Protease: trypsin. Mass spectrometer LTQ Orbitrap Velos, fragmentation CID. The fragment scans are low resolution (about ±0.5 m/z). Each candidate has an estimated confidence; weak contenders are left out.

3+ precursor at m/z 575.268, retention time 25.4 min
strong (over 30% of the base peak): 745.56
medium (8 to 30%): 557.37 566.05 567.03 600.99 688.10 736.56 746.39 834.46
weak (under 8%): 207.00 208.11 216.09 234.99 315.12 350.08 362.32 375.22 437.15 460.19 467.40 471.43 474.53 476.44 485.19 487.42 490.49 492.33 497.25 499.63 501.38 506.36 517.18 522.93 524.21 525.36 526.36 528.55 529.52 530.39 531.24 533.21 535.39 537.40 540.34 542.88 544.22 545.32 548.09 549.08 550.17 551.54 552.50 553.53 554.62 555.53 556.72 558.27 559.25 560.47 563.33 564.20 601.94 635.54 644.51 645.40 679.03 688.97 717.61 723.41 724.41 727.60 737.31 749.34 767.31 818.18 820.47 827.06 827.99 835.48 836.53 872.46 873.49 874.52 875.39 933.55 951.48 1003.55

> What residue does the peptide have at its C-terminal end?
K, that is, lysine.

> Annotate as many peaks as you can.
m/z 216.09: y2-H2O
m/z 234.99: b2
m/z 350.08: b3
m/z 501.38: b9²⁺
m/z 524.21: b5
m/z 600.99: y11²⁺
m/z 644.51: y12²⁺
m/z 688.10: y13²⁺
m/z 723.41: y7
m/z 724.41: y7 13C
m/z 736.56: y14-H2O²⁺
m/z 745.56: y14²⁺
m/z 827.06: y15²⁺

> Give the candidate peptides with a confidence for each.
AYDSSGYRTPAYTGSK (0.99)